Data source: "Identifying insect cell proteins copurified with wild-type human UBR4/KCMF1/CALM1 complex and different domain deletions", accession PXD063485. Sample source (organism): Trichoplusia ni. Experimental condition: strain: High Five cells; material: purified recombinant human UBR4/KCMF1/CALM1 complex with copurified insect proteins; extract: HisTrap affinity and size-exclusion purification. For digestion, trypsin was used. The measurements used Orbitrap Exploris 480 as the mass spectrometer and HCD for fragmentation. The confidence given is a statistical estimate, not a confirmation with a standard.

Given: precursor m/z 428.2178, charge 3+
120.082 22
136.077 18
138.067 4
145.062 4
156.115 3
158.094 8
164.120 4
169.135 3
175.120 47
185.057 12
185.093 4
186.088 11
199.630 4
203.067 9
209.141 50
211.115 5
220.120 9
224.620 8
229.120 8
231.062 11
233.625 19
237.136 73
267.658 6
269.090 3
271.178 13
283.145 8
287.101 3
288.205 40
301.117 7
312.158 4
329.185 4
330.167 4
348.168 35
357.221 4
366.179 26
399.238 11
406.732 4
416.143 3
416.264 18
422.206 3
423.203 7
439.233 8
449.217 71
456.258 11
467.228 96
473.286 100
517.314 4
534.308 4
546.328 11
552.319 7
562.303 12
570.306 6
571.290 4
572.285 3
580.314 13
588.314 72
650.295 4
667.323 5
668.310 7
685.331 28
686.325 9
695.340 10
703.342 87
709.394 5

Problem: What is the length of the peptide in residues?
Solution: The peptide has 11 residues.

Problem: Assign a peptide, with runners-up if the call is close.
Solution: HVETLDDGQLR
Posterior probability: 99%
Other candidates: -

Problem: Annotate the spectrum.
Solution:
158.094,y1-NH3
175.120,y1
186.088,GQ internal
203.067,DD-CO internal
209.141,a2
229.120,VE internal
231.062,DD internal
237.136,b2
271.178,y2-NH3
288.205,y2
301.117,DGQ internal
312.158,VET-H2O internal
330.167,VET internal
366.179,b3
399.238,y3-NH3
416.143,DDGQ internal
416.264,y3
439.233,a4
449.217,b4-H2O
456.258,y4-NH3
467.228,b4
473.286,y4
552.319,a5
562.303,b5-H2O
570.306,y5-H2O
571.290,y5-NH3
580.314,b5
588.314,y5
685.331,y6-H2O
695.340,b6
703.342,y6

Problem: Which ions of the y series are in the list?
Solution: y1, y2, y3, y4, y5 and y6.

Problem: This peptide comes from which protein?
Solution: Uncharacterized protein LOC113496765 (LOC113496765, A0A7E5VU75), residues 58 to 68 (shared; other genes: 1).

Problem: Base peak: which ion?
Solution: m/z 473.286 corresponds to y4, i.e. the last 4 residues (GQLR), charge 1+.